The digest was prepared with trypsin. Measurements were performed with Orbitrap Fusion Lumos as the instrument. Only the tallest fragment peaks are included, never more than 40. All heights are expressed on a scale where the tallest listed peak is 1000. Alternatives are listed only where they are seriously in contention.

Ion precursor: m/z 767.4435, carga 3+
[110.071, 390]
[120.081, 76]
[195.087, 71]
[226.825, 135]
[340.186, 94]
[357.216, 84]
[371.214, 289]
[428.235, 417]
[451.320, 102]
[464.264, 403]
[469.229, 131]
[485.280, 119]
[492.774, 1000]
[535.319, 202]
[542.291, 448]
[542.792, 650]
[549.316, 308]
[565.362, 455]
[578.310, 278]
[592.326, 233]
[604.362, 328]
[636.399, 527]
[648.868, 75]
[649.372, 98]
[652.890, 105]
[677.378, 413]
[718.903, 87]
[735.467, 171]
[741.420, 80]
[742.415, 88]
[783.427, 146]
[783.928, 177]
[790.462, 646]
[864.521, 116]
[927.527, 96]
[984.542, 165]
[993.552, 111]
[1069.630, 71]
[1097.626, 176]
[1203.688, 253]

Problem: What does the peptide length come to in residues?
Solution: Number of residues: 17.

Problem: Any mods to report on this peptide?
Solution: Yes (a TMTpro tag on the N-terminus and a TMTpro tag on K17).

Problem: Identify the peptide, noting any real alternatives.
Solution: [TMTpro]-TGDVIHGLPLEEVAGGK[TMTpro] - 0.99

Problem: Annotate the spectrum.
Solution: [(110.071, "Imm-H"), (195.087, "int. HG"), (340.186, "int. PLE"), (451.320, "y1"), (464.264, "b6^2"), (469.229, "int. PLEE"), (492.774, "b7^2"), (549.316, "b8^2"), (565.362, "y3"), (578.310, "b3"), (636.399, "y4"), (677.378, "b4"), (718.903, "b11^2"), (735.467, "y5"), (783.427, "b12^2"), (783.928, "b12^2 M+1"), (790.462, "b5"), (927.527, "b6"), (984.542, "b7"), (993.552, "y7"), (1069.630, "a8"), (1097.626, "b8"), (1203.688, "y9")]

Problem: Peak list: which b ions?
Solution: b3, b4, b5, b6, b7, b8, b11 and b12.

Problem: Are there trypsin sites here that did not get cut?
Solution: Zero missed sites.